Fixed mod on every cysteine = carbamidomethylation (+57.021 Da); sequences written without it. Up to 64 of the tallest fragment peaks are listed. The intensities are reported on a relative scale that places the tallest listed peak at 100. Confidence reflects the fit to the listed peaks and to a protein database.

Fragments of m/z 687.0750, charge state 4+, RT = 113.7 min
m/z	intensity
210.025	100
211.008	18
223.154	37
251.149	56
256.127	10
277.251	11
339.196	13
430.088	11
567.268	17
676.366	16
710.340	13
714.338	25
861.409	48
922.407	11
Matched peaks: 223.154 a2, 251.149 b2, 256.127 int PGT, 567.268 y4, 676.366 b7, 714.338 y5, 861.409 y6
Leading candidate: HLPGTVAMAHSGPNQNGSQFFFNMR - tentative, 60%

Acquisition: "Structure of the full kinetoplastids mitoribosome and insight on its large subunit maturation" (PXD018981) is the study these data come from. Organisms in this study: Leishmania tarentolae and Trypanosoma cruzi cruzi. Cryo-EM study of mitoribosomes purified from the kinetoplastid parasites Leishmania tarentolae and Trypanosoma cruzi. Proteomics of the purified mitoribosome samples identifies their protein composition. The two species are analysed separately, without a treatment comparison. Proteolysis was carried out with trypsin. Which instrument? Q Exactive.